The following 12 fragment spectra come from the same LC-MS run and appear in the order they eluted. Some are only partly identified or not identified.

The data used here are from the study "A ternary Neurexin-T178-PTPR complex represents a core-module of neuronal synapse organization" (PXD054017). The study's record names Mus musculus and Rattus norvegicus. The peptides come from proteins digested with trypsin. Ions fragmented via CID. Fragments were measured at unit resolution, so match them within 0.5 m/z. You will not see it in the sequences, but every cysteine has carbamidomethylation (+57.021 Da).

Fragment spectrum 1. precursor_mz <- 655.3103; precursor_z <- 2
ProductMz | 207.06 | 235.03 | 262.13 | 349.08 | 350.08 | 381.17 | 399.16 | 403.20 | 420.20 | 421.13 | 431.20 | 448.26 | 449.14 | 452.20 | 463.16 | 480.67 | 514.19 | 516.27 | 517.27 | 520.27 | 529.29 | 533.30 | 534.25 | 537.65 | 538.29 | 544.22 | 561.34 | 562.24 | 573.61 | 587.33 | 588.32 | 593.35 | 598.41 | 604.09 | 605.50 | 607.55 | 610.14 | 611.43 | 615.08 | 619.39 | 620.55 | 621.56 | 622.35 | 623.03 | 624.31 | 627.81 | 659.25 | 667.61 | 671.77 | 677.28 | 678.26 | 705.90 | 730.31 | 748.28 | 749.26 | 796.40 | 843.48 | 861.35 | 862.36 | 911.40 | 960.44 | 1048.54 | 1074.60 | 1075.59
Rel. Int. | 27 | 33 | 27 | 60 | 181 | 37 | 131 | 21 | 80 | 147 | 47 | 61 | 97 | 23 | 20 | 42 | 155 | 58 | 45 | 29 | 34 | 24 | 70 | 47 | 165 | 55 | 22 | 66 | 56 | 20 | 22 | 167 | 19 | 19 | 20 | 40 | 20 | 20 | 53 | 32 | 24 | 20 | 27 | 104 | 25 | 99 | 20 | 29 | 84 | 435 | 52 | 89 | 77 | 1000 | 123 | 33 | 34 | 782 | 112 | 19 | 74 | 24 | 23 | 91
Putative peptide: YAN[+0.9840]VIAYDHSR (prob. 0.99)
Modifications: deamidation on N3
Explained intensity: 72%
Cleavages seen: 8 of 10
Marked peaks: 207.06: a2, 235.03: b2, 262.13: y2, 350.08: b3, 381.17: y3-H2O, 399.16: y3, 421.13: a4, 449.14: b4, 480.67: y8^2, 514.19: y4, 534.25: a5, 538.29: y9^2, 544.22: b5-H2O, 562.24: b5, 659.25: y5-H2O, 677.28: y5, 678.26: y5+i, 730.31: y6-H2O, 748.28: y6, 749.26: y6+i, 796.40: b7, 861.35: y7, 862.36: y7+i, 911.40: b8, 960.44: y8, 1048.54: b9, 1075.59: y9

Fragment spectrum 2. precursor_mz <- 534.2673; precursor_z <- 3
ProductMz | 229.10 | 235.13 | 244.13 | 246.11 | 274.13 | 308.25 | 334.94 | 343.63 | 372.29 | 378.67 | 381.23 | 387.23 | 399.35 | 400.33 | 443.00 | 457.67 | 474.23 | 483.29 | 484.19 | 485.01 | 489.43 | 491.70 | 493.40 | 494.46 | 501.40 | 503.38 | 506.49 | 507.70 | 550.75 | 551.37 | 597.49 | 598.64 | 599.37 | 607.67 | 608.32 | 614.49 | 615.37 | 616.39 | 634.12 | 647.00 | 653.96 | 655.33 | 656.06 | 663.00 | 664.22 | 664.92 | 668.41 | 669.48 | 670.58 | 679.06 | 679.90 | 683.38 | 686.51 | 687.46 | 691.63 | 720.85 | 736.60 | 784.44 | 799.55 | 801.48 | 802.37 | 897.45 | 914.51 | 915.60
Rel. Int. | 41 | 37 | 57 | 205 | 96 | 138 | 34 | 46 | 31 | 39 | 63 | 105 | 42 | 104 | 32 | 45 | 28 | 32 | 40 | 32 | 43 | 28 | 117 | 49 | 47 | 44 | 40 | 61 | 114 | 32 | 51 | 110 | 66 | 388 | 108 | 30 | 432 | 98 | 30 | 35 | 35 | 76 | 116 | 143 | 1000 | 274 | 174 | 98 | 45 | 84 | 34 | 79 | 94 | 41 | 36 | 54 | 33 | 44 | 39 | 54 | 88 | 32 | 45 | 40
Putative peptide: CLLNN[+0.9840]ADLAPHHPK (prob. 0.95)
Modifications: deamidation on N5
Explained intensity: 57%
Cleavages seen: 10 of 13
Marked peaks: 244.13: y2, 246.11: a2, 274.13: b2, 308.25: y5^2, 381.23: y3, 387.23: b3, 400.33: y7^2, 483.29: b4-H2O, 493.40: y9^2, 550.75: y10^2, 607.67: y11^2, 615.37: y5, 664.22: y12^2, 668.41: y6-H2O, 669.48: y6-H2O+i, 686.51: y6, 799.55: y7, 802.37: b7, 914.51: y8

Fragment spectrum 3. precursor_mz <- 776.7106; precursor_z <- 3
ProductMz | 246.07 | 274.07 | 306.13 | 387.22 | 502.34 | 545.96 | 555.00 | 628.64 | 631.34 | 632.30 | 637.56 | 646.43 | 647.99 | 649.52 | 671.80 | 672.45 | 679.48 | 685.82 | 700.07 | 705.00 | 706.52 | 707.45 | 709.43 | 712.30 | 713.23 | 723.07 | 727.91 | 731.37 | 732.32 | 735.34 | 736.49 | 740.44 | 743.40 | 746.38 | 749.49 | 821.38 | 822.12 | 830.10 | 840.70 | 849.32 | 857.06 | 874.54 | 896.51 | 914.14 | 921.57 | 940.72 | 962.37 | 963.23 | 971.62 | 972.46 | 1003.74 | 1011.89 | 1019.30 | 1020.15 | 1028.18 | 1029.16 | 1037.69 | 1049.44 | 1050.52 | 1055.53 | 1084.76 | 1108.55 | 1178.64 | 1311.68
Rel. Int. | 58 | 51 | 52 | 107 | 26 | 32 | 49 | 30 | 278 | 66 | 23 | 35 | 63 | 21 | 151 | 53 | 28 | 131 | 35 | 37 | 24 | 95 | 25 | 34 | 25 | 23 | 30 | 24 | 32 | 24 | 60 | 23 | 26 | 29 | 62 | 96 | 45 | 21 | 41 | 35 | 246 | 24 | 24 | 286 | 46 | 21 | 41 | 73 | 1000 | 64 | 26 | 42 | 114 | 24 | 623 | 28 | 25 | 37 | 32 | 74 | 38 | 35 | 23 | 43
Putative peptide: CLLN[+0.9840]NADLAPHHPKDPVEMR (prob. 0.85); CLLNN[+0.9840]ADLAPHHPKDPVEMR (prob. 0.15)
Modifications: deamidation on N4
Explained intensity: 70%
Cleavages seen: 14 of 19
Marked peaks (first sequence): 246.07: a2, 274.07: b2, 306.13: y2, 387.22: b3, 502.34: b4, 631.34: y5, 632.30: y5+i, 671.80: y11^2, 679.48: b12^2, 685.82: y18^3, 707.45: y12^2, 727.91: b13^2, 746.38: y6, 821.38: y14^2, 857.06: y15^2, 874.54: y7, 914.14: y16^2, 971.62: y17^2 or y8, 1019.30: y18-H2O^2, 1028.18: y18^2, 1084.76: y19^2, 1108.55: y9

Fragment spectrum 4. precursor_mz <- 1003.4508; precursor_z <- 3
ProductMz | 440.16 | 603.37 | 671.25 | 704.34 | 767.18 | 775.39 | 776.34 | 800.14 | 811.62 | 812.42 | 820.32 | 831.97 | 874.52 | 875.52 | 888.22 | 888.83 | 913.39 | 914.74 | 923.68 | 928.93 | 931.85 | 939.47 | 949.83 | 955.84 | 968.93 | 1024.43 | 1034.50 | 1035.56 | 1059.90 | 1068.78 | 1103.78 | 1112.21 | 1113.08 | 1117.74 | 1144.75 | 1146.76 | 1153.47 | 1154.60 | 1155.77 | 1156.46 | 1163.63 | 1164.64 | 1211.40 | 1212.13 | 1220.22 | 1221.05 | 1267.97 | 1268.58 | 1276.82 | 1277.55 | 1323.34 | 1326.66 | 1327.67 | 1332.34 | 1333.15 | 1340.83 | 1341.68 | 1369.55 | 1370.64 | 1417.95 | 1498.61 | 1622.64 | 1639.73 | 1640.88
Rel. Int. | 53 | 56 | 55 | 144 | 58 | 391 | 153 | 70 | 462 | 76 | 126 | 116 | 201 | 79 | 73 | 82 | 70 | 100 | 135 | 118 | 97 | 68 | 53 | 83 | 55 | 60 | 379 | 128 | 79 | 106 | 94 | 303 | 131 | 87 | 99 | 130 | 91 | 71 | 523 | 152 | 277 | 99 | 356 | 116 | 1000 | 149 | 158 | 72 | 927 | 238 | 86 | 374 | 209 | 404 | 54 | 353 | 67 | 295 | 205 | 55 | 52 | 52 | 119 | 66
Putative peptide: SGALQIESSEETDQGKYECVATNSAGVR with a sodium ion in place of a proton (+21.982 Da); the site is not settled (prob. 0.90)
Marked peaks: 440.16: b5-NH3, 603.37: y6, 704.34: y7, 775.39: y8, 776.34: y8+i, 811.62: y15-H2O^2, 820.32: y15^2, 874.52: y9, 875.52: y9+i, 923.68: b17^2, 928.93: y17^2, 931.85: y25^3, 1024.43: b10, 1034.50: y10, 1035.56: y10+i, 1068.78: y19^2, 1112.21: y20^2, 1117.74: b20^2, 1153.47: b11, 1154.60: b11+i, 1155.77: y21^2, 1163.63: y11, 1164.64: y11+i, 1220.22: y22^2, 1276.82: y23^2, 1326.66: y12, 1327.67: y12+i, 1340.83: y24^2, 1369.55: b13, 1370.64: b13+i, 1417.95: b27^2, 1639.73: y15, 1640.88: y15+i

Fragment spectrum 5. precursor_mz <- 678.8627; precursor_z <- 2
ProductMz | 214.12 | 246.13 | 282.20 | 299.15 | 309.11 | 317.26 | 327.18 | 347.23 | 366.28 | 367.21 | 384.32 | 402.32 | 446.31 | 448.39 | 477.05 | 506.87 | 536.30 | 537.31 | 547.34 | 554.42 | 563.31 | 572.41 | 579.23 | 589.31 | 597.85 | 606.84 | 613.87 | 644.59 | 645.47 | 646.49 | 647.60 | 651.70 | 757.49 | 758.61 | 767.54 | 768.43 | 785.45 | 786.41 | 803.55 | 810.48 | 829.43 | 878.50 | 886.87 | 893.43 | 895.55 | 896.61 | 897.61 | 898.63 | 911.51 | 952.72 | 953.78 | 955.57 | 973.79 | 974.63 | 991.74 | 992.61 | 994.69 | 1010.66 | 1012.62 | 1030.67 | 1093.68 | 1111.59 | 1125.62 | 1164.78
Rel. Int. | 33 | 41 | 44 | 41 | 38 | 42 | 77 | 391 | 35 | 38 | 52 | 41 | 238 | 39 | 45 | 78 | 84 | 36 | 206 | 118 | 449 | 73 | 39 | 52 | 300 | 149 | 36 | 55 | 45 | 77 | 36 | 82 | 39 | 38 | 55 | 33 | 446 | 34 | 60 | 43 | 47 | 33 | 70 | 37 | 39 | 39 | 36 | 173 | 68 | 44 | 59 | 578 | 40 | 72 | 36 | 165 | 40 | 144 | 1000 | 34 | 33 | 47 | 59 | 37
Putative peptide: unknown

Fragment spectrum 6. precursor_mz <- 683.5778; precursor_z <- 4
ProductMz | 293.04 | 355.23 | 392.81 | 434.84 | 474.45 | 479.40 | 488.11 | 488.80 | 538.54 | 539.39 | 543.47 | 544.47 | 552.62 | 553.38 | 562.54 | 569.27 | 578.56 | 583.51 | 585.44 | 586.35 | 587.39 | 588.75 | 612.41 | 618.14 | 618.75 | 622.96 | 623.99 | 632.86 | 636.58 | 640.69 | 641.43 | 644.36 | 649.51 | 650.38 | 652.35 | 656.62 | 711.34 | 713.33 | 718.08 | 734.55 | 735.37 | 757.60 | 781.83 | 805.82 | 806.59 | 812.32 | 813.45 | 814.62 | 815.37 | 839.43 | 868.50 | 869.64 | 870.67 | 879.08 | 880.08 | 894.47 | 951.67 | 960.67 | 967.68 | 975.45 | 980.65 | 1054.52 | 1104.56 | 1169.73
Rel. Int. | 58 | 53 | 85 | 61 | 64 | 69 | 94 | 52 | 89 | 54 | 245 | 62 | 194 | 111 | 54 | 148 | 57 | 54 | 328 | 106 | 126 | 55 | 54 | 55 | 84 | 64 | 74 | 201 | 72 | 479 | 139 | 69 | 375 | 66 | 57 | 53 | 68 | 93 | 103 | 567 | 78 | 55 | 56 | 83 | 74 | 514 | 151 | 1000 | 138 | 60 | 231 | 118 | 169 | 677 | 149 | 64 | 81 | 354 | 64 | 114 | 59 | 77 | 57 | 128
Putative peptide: TPRDENVYECVAQN[+0.9840]SVGEITIHAK (prob. 0.98)
Modifications: deamidation on N14
Explained intensity: 63%
Cleavages seen: 11 of 23
Marked peaks: 434.84: y8^2, 488.11: b8^2, 543.47: y15^3, 552.62: b9^2, 569.27: y5, 585.44: y11^2, 632.86: b10^2, 649.51: y12^2, 713.33: b6, 718.08: b12^2, 734.55: y14^2, 781.83: b13^2, 812.32: b7, 813.45: b7+i, 814.62: y15^2, 868.50: y8, 869.64: y8+i, 879.08: y16^2, 960.67: y17^2, 967.68: y9, 975.45: b8, 1054.52: y10, 1104.56: b9, 1169.73: y11

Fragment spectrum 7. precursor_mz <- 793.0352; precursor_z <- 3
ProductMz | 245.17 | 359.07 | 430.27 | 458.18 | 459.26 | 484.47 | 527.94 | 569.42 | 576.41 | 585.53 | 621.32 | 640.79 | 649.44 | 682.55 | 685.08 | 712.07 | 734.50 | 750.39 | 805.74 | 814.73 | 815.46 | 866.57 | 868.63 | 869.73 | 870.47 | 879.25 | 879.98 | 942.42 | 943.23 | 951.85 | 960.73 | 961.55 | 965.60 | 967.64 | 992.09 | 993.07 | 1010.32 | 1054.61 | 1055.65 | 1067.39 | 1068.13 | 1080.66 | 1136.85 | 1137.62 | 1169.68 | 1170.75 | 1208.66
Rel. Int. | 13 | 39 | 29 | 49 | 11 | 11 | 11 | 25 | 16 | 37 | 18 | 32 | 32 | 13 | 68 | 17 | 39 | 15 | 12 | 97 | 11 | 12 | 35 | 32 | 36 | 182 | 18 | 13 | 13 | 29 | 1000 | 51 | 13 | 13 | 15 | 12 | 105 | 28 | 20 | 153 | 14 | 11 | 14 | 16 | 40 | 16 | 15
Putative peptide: DENVYECVAQN[+0.9840]SVGEITIHAK (prob. 0.95)
Modifications: deamidation on N11
Explained intensity: 80%
Cleavages seen: 12 of 20
Marked peaks: 359.07: b3, 430.27: a4, 458.18: b4, 459.26: b4+i, 569.42: y5, 585.53: y11^2, 649.44: y12^2, 685.08: y13^2, 734.50: y14^2, 814.73: y15^2, 868.63: y8, 879.25: y16^2, 960.73: y17^2, 1010.32: y18^2, 1054.61: y10, 1055.65: y10+i, 1067.39: y19^2, 1169.68: y11, 1170.75: y11+i

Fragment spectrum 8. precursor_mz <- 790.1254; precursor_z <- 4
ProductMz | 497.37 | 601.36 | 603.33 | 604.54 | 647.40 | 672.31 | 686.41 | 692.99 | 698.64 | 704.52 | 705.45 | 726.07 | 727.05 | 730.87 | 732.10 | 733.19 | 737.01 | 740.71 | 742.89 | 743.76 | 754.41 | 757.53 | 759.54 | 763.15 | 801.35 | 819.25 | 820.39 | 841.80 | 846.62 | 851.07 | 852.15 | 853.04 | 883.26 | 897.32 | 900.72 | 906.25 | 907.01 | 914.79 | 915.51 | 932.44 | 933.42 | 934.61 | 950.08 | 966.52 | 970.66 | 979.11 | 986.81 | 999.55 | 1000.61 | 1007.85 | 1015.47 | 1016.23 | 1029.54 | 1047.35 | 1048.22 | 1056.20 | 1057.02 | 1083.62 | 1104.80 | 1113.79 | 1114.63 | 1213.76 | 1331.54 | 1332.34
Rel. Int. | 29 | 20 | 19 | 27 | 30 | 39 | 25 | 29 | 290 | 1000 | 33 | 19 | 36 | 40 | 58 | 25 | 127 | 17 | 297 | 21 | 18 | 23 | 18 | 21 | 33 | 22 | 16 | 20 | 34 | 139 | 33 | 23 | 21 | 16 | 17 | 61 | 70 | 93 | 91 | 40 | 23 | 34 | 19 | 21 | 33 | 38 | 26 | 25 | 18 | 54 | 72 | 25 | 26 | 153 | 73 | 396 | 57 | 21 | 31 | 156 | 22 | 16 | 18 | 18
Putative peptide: LS[-18.0106]QEYESIDPGQQFTWEHSNLEANKPK (prob. 0.30); LSQE[-18.0106]YESIDPGQQFTWEHSNLEANKPK (prob. 0.25); LSQEYE[-18.0106]SIDPGQQFTWEHSNLEANKPK (prob. 0.15); LSQEYES[-18.0106]IDPGQQFTWEHSNLEANKPK (prob. 0.10)
Marked peaks (first sequence): 686.41: y6, 698.64: y18-H2O^3 or y18-NH3^3, 704.52: y18^3, 732.10: b6, 733.19: b6+i, 737.01: y19-H2O^3 or y19-NH3^3, 742.89: y19^3, 801.35: b7-H2O, 819.25: b7, 851.07: y14^2, 914.79: y15^2, 932.44: b8, 933.42: b8+i, 979.11: y16^2, 1047.35: b9, 1048.22: b9+i, 1056.20: y18^2, 1113.79: y19^2

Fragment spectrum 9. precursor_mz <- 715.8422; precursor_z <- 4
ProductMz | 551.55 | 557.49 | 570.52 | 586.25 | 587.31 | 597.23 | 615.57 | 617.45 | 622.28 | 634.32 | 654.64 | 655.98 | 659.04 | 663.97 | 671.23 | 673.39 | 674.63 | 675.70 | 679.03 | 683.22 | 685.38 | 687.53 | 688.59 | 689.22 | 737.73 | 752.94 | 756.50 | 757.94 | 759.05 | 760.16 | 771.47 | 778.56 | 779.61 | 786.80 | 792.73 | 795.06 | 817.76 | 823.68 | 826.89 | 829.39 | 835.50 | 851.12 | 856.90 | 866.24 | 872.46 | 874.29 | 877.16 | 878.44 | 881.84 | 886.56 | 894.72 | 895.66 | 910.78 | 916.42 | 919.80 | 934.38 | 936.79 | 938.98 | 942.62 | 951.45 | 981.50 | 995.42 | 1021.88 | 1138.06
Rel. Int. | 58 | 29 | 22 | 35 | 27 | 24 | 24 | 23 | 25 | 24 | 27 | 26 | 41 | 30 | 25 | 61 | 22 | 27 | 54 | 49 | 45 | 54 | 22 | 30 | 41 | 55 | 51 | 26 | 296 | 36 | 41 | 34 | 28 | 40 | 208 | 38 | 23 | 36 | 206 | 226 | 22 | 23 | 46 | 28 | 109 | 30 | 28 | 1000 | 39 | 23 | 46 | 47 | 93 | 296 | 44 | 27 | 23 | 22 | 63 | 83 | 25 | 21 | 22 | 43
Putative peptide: INFQT[-18.0106]PGMLSHPPIPITDM[+15.9949]AEHMER (prob. 0.40); INFQT[-18.0106]PGMLSHPPIPITDMAEHM[+15.9949]ER (prob. 0.40)
Marked peaks (first sequence): 586.25: b5, 826.89: y14^2, 829.39: y22^3, 872.46: y23-H2O^3, 878.44: y23^3, 910.78: y24-H2O^3 or y24-NH3^3, 916.42: y24^3

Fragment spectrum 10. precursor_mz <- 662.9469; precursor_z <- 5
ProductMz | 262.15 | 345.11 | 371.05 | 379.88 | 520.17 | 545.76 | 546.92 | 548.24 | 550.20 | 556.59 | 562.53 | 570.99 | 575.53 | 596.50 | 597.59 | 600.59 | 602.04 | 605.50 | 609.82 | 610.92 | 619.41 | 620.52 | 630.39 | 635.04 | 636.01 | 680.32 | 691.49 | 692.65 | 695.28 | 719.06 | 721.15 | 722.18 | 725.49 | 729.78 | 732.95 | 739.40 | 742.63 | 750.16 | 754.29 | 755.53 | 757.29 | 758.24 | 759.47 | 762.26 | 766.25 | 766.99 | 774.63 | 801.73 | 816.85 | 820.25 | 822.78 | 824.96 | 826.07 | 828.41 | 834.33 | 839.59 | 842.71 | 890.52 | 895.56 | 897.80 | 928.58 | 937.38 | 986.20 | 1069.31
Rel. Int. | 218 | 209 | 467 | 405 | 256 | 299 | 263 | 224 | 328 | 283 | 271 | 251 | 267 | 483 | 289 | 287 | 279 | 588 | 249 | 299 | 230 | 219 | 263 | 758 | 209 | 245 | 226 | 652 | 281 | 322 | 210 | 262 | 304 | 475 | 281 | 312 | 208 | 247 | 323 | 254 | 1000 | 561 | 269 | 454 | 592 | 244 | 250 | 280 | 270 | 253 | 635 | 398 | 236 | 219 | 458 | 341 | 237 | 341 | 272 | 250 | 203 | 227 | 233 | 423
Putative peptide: IITHPNFN[+0.9840]GNTLDNDIMLIKLSSPATLNSR (prob. 0.25); IITHPNFNGNTLDNDIMLIKLSSPATLN[+0.9840]SR (prob. 0.15); IITHPNFNGNTLDN[+0.9840]DIMLIKLSSPATLNSR (prob. 0.10); IITHPNFNGN[+0.9840]TLDNDIMLIKLSSPATLNSR (prob. 0.05)
Marked peaks (first sequence): 262.15: y2, 379.88: y7^2, 562.53: b5, 822.78: y15^2 or b22^3, 828.41: y8-NH3, 834.33: b15^2, 937.38: y17^2, 1069.31: b19^2

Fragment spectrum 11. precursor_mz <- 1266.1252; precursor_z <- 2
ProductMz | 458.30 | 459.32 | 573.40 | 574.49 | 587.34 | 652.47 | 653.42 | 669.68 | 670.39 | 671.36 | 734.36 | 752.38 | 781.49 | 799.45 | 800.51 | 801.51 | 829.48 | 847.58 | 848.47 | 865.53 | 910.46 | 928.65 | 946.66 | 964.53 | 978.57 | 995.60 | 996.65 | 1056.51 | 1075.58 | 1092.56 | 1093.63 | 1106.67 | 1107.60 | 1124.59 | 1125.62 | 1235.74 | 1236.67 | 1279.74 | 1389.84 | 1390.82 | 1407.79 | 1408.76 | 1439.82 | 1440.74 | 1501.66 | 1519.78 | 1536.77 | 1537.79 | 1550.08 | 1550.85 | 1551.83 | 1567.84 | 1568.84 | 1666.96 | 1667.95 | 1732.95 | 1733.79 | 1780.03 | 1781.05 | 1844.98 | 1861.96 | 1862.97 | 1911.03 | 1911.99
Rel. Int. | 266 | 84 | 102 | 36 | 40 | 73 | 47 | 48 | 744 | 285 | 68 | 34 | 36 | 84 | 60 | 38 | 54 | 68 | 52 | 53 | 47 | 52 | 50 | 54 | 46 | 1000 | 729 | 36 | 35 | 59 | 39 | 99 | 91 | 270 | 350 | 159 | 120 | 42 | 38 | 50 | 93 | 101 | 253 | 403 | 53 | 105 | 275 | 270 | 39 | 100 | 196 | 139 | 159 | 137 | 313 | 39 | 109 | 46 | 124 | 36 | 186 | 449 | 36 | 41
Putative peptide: M[+15.9949]LSATTMIVQWEEPVEPN[+0.9840]GLIR (prob. 0.65); MLSATTM[+15.9949]IVQWEEPVEPN[+0.9840]GLIR (prob. 0.30)
Marked peaks (first sequence): 458.30: y4, 459.32: y4+i, 573.40: y5, 574.49: y5+i, 652.47: y6-H2O, 670.39: y6, 671.36: y6+i, 734.36: b7-H2O, 752.38: b7, 781.49: y7-H2O, 799.45: y7, 847.58: b8-H2O, 865.53: b8, 946.66: b9-H2O, 964.53: b9, 978.57: y9-NH3, 995.60: y9, 996.65: y9+i, 1075.58: b10-NH3, 1092.56: b10, 1093.63: b10+i, 1106.67: y10-H2O, 1124.59: y10, 1235.74: y11-H2O, 1389.84: b12-H2O, 1390.82: b12-NH3, 1407.79: b12, 1408.76: b12+i, 1439.82: y12, 1519.78: b13-NH3, 1536.77: b13, 1537.79: b13+i, 1550.85: y13-NH3, 1567.84: y13, 1568.84: y13+i, 1666.96: y14, 1732.95: b15, 1780.03: y15, 1844.98: b16-NH3, 1861.96: b16, 1911.03: y16, 1911.99: y16+i

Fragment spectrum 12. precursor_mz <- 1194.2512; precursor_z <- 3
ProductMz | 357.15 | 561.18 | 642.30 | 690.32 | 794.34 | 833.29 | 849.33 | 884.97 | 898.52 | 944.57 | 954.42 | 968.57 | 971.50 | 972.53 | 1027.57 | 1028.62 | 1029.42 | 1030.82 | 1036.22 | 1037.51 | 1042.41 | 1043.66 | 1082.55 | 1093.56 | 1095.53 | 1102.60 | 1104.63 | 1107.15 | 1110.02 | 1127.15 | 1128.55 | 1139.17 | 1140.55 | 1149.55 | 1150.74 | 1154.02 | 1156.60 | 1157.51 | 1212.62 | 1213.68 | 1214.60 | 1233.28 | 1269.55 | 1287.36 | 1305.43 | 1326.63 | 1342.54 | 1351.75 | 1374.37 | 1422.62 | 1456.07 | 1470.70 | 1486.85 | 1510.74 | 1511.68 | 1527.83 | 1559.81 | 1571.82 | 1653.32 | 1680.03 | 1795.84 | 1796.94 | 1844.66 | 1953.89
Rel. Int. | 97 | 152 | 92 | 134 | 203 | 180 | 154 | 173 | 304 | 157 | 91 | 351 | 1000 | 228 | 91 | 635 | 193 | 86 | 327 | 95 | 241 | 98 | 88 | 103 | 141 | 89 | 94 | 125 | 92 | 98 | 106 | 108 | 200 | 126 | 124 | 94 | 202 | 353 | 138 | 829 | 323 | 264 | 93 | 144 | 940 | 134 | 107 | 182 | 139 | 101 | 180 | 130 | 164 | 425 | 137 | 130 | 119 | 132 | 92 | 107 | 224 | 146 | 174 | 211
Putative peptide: YSIGGLSPN[+0.9840]SEYEIWVSAVNSIGQGPPSESVVTR (prob. 0.60); YSIGGLSPNSEYEIWVSAVN[+0.9840]SIGQGPPSESVVTR (prob. 0.05)
Marked peaks (first sequence): 561.18: y5, 690.32: y6, 849.33: y17^2 or b15^2, 954.42: y9-NH3, 971.50: y9, 972.53: y9+i, 1027.57: b19^2, 1028.62: y10, 1156.60: y11, 1213.68: y12, 1214.60: y12+i, 1269.55: b12, 1305.43: b25^2, 1326.63: y13, 1486.85: y28-H2O^2, 1510.74: b29^2, 1527.83: y15, 1571.82: y30-H2O^2, 1653.32: b32^2